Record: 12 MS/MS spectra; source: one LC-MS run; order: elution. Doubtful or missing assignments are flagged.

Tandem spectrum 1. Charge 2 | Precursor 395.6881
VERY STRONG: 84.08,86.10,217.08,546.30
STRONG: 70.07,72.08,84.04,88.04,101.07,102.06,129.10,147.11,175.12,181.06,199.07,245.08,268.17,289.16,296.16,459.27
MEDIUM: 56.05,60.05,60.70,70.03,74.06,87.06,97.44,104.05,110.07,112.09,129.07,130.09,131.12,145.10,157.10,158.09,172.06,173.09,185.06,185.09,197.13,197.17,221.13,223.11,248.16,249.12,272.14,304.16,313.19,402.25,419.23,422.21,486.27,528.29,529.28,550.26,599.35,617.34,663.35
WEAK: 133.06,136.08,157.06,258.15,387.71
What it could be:
- DESGLNR [85%]
Fragment assignments:
* 546.30 = y5
* 86.10 = imm(L/I)
* 217.08 = a2
* 84.04 = imm(E-18)
* 459.27 = y4
* 175.12 = y1
* 245.08 = b2
* 88.04 = a1
* 102.06 = imm(E)
* 289.16 = y2
* 60.05 = imm(S)
* 272.14 = y2-17
* 402.25 = y3
* 112.09 = imm(R-17)
* 158.09 = y1-17
* 529.28 = y5-17
* 87.06 = imm(N)
* 528.29 = y5-18
* 258.15 = int. SGL

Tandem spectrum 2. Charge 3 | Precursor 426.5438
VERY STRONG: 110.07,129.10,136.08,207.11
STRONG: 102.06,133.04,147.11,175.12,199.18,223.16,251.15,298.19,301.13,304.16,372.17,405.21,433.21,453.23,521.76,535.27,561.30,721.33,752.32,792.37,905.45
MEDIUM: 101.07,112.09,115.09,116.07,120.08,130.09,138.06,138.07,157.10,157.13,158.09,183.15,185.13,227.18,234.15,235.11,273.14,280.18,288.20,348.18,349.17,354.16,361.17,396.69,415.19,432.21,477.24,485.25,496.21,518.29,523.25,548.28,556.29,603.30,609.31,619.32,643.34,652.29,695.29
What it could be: unidentified

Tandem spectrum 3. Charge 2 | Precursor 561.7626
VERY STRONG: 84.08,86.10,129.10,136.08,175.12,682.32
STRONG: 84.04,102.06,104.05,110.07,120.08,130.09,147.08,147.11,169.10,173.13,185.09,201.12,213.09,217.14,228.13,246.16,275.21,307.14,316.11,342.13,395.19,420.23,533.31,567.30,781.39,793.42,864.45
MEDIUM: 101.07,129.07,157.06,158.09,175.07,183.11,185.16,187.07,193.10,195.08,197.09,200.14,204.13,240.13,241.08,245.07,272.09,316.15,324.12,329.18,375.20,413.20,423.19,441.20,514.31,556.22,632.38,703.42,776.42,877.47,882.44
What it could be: none found

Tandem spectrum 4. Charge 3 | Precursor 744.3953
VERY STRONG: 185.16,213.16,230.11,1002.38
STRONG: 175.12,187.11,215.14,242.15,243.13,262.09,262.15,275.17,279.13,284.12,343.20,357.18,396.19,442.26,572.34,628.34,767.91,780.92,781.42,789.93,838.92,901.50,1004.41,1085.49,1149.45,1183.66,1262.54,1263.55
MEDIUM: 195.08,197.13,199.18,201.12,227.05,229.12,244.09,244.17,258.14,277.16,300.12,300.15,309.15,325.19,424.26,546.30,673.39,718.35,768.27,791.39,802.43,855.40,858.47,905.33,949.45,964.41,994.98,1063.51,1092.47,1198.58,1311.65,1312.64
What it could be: unidentified

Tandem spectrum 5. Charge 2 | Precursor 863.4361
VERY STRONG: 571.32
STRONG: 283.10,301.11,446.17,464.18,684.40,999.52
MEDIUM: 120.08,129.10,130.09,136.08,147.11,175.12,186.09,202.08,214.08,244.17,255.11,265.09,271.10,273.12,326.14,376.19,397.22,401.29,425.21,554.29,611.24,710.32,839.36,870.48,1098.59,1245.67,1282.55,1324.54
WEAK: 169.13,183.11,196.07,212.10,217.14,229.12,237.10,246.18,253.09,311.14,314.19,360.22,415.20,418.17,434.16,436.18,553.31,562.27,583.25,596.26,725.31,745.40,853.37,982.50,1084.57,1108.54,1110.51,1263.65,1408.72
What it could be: unknown

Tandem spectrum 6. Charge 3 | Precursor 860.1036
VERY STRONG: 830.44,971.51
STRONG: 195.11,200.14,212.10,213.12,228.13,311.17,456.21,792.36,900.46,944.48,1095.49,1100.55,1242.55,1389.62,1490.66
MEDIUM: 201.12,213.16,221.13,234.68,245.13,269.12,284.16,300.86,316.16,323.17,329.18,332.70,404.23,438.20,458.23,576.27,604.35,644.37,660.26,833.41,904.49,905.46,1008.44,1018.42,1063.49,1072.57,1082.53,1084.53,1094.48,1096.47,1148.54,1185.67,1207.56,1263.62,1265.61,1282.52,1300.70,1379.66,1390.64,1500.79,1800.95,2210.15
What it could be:
- DAPNGPNLPMATVDIKNPEITTNR [90%]
Fragment assignments:
* 830.44 = y7
* 944.48 = y8
* 900.46 = y16^2+
* 1072.57 = y9
* 604.35 = y5
* 1500.79 = y13
* 1300.70 = y11
* 1185.67 = y10

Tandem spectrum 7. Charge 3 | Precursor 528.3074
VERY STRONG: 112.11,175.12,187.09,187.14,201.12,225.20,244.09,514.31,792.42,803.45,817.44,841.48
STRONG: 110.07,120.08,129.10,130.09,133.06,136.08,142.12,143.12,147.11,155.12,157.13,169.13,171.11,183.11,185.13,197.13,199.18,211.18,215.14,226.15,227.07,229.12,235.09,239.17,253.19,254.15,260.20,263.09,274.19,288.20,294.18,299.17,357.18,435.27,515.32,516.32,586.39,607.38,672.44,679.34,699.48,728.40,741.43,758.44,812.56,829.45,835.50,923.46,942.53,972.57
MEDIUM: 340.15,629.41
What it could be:
- IAVAGAQHYLSAILR [85%]
Fragment assignments:
* 175.12 = y1
* 136.08 = imm(Y)
* 185.13 = b2
* 157.13 = a2
* 835.50 = y7
* 110.07 = imm(H)
* 972.57 = y8
* 672.44 = y6
* 288.20 = y2
Apparently also in the isolation window: DQLIVNLLK, charge 2, m/z 528.33; its peaks: y1 147.11, b2 244.09, y2 260.20, b3 357.18, y5 586.39, y6 699.48, y7 812.56

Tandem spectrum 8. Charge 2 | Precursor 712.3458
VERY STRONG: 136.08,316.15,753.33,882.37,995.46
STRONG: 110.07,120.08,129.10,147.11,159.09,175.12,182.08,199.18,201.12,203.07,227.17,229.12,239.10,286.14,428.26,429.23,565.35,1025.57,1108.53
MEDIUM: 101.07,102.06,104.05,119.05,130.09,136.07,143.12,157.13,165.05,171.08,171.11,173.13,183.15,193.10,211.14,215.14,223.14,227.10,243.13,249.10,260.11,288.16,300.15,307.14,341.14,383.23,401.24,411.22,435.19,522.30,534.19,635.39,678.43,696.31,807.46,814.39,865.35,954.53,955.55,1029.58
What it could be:
- SLDLISTTSEDSR [60%]
Fragment assignments:
* 316.15 = b3
* 882.37 = y8
* 995.46 = y9
* 201.12 = b2
* 175.12 = y1
* 1108.53 = y10
* 429.23 = b4
* 401.24 = a4
* 102.06 = imm(E)
* 173.13 = a2
* 288.16 = a3
* 411.22 = b4-18
* 865.35 = y8-17

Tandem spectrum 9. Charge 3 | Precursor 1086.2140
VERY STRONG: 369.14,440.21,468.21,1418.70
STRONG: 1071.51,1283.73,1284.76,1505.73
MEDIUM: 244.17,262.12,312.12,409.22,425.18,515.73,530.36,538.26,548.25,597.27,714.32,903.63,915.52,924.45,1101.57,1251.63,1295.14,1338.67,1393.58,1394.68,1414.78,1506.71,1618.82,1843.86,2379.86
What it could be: none found

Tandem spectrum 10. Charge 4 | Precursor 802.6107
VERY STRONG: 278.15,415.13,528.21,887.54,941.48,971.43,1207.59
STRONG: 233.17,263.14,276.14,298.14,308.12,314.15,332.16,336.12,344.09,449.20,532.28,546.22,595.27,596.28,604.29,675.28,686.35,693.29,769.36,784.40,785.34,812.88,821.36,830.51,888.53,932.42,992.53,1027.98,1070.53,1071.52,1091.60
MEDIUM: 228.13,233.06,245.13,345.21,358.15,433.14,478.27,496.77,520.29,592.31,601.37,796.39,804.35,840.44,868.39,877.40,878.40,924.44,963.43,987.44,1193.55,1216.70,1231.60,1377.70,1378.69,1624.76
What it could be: not identified

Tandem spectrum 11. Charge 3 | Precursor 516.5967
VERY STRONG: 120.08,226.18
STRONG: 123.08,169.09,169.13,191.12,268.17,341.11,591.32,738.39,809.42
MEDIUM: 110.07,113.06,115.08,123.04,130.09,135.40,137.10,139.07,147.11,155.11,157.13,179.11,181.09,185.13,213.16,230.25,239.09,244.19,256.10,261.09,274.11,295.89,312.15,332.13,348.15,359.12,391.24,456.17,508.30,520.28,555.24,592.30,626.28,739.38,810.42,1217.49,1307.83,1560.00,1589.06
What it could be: unidentified

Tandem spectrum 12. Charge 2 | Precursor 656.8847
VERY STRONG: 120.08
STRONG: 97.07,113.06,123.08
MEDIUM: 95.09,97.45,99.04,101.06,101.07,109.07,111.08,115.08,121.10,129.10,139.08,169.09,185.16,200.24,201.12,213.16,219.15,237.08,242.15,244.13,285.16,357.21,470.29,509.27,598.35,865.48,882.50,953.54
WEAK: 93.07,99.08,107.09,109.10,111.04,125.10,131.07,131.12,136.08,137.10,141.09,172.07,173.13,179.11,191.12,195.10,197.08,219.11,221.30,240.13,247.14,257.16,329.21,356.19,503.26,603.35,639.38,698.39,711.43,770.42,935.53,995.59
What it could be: unidentified

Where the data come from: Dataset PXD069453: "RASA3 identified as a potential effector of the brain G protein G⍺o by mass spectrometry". The sample is from Mus musculus. The study asks whether activated Gαo directly binds effector proteins in the brain. Gαo complexes were immunopurified from mouse brain lysates pretreated with GDP or GTPγS, with control IgG immunoprecipitations as negative controls, in triplicate, and analysed by LC-MS/MS to find proteins enriched with active Gαo. Sample conditions: material: whole brain lysate immunoprecipitate; treatment: anti-Gαo IP, GDP; dose: 100 µM nucleotide; extract: gel plug in-gel tryptic digest. Proteins were subjected to digestion with trypsin. The peptide ions were fragmented by HCD; the mass spectrometer was Q Exactive Plus.